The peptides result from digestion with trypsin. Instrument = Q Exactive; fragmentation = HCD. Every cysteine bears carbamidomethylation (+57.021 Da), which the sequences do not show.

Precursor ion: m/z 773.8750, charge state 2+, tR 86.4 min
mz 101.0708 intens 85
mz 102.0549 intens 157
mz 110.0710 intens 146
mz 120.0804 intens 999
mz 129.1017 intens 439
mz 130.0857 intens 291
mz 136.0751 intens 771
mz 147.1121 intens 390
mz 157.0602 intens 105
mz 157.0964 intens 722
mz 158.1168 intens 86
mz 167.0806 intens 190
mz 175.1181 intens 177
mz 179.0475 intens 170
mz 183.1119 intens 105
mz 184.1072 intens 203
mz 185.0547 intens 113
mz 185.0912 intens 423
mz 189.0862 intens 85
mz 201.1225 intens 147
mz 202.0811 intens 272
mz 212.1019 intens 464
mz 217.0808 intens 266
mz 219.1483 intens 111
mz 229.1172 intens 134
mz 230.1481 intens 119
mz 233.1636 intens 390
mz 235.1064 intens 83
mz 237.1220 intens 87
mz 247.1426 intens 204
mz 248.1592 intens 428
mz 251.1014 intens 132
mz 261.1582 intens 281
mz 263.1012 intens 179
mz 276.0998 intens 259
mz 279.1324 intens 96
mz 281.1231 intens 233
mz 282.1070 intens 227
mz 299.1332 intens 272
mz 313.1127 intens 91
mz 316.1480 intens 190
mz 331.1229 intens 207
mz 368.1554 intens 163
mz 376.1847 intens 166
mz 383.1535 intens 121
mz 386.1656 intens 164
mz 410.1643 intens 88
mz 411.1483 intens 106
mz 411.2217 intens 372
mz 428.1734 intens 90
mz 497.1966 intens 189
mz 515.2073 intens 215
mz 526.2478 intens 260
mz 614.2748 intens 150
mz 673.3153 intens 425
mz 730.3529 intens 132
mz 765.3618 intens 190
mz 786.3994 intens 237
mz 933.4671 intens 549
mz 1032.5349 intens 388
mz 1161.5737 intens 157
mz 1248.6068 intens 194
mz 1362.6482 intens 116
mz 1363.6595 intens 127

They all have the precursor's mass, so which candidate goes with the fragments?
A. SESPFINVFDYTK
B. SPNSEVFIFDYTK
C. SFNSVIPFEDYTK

Choice B (SPNSEVFIFDYTK). Matched b and y fragment ions: 7 for A, 17 for B and 6 for C.

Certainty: 99%
Interpreted peaks: 102.0549: immonium E | 120.0804: immonium F | 129.1017: y1-H2O | 130.0857: y1-NH3 | 136.0751: immonium Y | 147.1121: y1 | 157.0964: a2 | 167.0806: b2-H2O | 184.1072: internal PN-CO | 185.0912: b2 | 189.0862: internal SE-CO | 201.1225: internal EV-CO | 202.0811: internal NS | 212.1019: internal PN | 217.0808: internal SE | 219.1483: internal VF-CO | 229.1172: internal EV | 230.1481: y2-H2O | 233.1636: internal FI-CO | 235.1064: internal FD-CO | 247.1426: internal VF | 248.1592: y2 | 261.1582: internal FI | 263.1012: internal FD | 281.1231: b3-H2O | 282.1070: b3-NH3 | 299.1332: b3 | 313.1127: internal NSE-H2O | 316.1480: internal SEV | 331.1229: internal NSE | 368.1554: b4-H2O | 376.1847: internal EVF | 386.1656: b4 | 411.2217: y3 | 428.1734: internal PNSE | 497.1966: b5-H2O | 515.2073: b5 | 526.2478: y4 | 614.2748: b6 | 673.3153: y5 | 730.3529: y12²⁺ | 765.3618: parent-NH3²⁺ | 786.3994: y6 | 933.4671: y7 | 1032.5349: y8 | 1161.5737: y9 | 1248.6068: y10 | 1362.6482: y11 | 1363.6595: y11 13C